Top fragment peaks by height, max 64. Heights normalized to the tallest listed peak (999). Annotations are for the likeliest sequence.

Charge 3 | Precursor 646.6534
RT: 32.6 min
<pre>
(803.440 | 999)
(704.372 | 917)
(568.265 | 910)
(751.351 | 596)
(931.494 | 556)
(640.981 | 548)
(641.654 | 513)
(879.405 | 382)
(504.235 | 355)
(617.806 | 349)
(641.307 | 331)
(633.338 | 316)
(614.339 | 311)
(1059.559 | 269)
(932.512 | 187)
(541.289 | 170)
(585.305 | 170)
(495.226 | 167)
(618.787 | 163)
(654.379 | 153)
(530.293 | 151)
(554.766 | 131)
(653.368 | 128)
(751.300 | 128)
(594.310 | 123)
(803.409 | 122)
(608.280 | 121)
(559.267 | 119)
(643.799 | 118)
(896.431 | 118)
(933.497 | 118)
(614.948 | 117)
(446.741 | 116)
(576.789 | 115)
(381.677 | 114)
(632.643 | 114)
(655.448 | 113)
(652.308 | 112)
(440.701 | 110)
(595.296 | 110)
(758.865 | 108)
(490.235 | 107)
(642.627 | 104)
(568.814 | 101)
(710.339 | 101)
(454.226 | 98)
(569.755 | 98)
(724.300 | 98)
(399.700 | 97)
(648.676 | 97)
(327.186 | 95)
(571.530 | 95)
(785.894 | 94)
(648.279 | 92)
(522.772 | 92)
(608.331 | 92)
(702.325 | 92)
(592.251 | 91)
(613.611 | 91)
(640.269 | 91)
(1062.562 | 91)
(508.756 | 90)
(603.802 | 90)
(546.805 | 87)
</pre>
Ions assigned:
| m/z | ion |
|---|---|
| 803.440 | y7 |
| 704.372 | y6 |
| 568.265 | b9²⁺ |
| 751.351 | b6 |
| 931.494 | y8 |
| 640.981 | precursor-NH3³⁺ |
| 879.405 | b7 |
| 504.235 | b8²⁺ |
| 617.806 | b10²⁺ |
| 633.338 | y5 |
| 1059.559 | y9 |
| 495.226 | b8-H2O²⁺ |
| 653.368 | b6-H3PO4 |
| 594.310 | y10²⁺ |
| 559.267 | b9-H2O²⁺ |
| 896.431 | b15²⁺ |
| 568.814 | b10-H3PO4²⁺ |
| 710.339 | b12²⁺ |
| 327.186 | b6-H3PO4²⁺ |
Proposed sequence: RKDS[+79.9663]AIQQQVANLQMK
ID confidence: near certain
PTMs: phosphorylation on S4; Precursor mass error: -8.8 ppm; Bonds covered: 8 of 15; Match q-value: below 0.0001; Observed mass: 1936.938 Da

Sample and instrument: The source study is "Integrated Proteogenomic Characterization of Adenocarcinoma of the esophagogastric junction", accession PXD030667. The sample comes from Homo sapiens. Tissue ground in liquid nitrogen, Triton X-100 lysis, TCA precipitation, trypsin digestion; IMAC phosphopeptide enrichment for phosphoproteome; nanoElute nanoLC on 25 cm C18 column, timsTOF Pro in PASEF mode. The proteins underwent trypsin digestion.